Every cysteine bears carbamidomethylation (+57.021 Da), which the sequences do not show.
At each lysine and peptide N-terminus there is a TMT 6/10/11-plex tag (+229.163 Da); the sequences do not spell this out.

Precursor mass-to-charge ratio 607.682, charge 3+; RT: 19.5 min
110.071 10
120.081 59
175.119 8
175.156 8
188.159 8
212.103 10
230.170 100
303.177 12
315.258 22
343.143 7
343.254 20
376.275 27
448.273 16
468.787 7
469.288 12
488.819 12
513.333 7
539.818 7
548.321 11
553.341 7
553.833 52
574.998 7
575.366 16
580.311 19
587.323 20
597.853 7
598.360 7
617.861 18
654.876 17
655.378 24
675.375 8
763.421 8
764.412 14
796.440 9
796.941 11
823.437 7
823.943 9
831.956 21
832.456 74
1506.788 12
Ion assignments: 376.275 y1 +K, 488.819 y4²⁺ +GWK, 553.341 y5²⁺ +E, 617.861 y6²⁺ +E, 675.375 y7²⁺ +D, 343.254 b1 +L, 587.323 b3 +ED, 315.258 a1, 230.170 whole tag
Proposed peptide: LEDEEGWKK
Probability correct: 99%
Modifications: only the fixed ones
Intensity explained: 32%
Cleavages seen: 6 of 8
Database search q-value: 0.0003
Observed mass: 1820.024 Da
Order taken from the database: G6-K8

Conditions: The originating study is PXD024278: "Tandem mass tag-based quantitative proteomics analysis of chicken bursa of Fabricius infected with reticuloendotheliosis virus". Organism of origin: Gallus gallus. The sample: strain: specific-pathogen-free chicken; material: bursa of Fabricius; fraction: 5. For digestion, trypsin was used. Fragmentation by HCD; spectra measured on Q Exactive Plus.